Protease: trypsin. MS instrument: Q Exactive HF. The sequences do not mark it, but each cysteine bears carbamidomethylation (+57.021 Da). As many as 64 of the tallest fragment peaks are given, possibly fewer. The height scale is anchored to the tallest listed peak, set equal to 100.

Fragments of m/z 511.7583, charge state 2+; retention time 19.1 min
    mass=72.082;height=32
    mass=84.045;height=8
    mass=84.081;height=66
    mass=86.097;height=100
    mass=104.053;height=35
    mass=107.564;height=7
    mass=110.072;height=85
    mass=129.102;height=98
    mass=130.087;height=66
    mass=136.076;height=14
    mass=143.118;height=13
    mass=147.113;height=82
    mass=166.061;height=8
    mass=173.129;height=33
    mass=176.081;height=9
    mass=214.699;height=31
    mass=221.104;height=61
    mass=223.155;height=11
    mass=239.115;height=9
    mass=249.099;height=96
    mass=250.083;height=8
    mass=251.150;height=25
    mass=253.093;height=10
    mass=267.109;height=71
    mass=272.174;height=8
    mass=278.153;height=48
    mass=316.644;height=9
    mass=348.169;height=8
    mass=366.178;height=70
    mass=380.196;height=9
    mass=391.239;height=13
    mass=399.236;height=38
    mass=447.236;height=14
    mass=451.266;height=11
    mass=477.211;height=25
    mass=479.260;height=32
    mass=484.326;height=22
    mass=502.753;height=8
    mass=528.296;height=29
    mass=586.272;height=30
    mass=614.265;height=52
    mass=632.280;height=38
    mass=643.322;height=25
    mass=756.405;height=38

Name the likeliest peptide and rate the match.
1. EHIDHLMK: 0.99

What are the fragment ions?
86.10 Imm-L/I; 129.10 y1-H2O; 249.10 b2-H2O; 110.07 Imm-H; 147.11 y1; 267.11 b2; 366.18 int HID; 130.09 y1-NH3; 84.08 Imm-K-NH3; 614.27 b5-H2O; 278.15 y2; 756.41 y6; 632.28 b5; 104.05 Imm-M; 479.26 int IDHL; 528.30 y4; 251.15 int HI; 477.21 b4-H2O; 643.32 y5; 447.24 y7^2; 391.24 y3; 223.16 int HI-CO; 253.09 int DH; 380.20 b3; 239.12 a2; 316.64 b5^2; 502.75 parent-H2O^2; 84.05 Imm-E-H2O

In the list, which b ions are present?
b2, b3 and b5.

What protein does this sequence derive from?
C-type lectin domain-containing protein (DPMN_142366, A0A9D4GEB7), residues 82 to 89; it is shared, with other genes numbering 9.

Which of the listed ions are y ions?
y1, y2, y3, y4, y5, y6 and y7.